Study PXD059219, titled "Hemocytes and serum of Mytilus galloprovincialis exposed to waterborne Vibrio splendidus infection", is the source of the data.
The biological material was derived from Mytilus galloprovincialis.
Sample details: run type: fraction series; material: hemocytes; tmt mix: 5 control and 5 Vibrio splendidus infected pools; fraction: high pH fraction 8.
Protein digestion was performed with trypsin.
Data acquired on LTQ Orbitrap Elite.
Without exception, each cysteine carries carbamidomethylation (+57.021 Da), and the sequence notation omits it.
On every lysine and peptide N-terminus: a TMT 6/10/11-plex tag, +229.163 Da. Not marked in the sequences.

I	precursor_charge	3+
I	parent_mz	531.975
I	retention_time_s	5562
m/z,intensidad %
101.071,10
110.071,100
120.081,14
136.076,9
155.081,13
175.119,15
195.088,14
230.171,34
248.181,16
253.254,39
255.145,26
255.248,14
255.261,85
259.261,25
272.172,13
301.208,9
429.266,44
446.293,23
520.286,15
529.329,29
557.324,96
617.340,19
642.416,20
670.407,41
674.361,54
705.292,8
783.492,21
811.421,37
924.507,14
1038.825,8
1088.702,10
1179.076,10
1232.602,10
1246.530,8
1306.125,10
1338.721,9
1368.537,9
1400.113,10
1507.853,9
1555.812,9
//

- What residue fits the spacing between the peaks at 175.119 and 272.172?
  The separation is 97.053, consistent with proline (P) at residue mass 97.053.

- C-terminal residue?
  R = arginine.

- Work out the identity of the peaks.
  175.119 (y1 +R) | 272.172 (y2 +P) | 520.286 (y4 +FT) | 617.340 (y5 +P) | 674.361 (y6 +G) | 811.421 (y7 +H) | 924.507 (y8 +L) | 301.208 (b1 +A) | 429.266 (b2 +Q) | 557.324 (b3 +Q) | 670.407 (b4 +I) | 783.492 (b5 +L) | 255.145 (y2-NH3) | 529.329 (a3) | 642.416 (a4) | 155.081 (int(GP)) | 195.088 (int(HG)) | 101.071 (Q immonium) | 110.071 (H immonium) | 120.081 (F immonium) | 230.171 (tag ion)

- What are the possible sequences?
  AQQILHGPFTPR
Certainty: confident

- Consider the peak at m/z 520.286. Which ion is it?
  Ion: y4. m/z: 520.286. Corresponds to the last 4 residues (FTPR), charge 1+.

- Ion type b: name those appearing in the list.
  b1, b2, b3, b4 and b5.

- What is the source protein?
  Rho GTPase-activating protein 12/27 (MGAL_10B060470, A0A8B6E9F3), residues 267 to 278.